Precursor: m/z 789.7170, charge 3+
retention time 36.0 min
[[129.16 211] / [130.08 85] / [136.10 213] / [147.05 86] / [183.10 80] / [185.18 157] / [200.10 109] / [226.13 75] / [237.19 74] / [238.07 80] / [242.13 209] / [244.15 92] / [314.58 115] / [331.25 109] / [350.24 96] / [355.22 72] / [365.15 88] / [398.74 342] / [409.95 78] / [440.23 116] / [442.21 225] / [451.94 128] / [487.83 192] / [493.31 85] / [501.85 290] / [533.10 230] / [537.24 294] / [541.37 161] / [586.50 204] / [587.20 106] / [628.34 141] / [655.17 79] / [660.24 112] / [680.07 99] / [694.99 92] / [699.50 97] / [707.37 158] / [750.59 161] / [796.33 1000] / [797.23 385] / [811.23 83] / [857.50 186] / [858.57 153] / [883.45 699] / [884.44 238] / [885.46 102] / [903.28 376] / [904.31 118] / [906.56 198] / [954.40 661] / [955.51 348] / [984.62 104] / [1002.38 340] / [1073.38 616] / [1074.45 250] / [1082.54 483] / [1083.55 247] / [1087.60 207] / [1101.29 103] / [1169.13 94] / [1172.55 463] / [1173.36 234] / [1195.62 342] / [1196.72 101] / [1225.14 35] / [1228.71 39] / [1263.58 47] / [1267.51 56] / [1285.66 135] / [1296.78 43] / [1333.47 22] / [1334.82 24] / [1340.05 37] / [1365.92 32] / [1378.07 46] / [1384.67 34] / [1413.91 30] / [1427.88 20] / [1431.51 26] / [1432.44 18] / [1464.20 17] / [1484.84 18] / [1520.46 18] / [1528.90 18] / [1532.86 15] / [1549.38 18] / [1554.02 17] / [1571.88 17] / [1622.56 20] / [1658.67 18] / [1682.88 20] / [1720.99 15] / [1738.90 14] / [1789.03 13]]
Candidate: unassigned

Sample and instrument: Sample species: Xenopus laevis. Conditions of this sample: material: egg extract; extract: biotinylated H3.3 N-terminal tail peptide pull-down, streptavidin beads. The proteins had been digested by trypsin. Precursors were fragmented using HCD; instrument: Orbitrap Fusion. Fragments were measured at unit resolution, so match them within 0.5 m/z.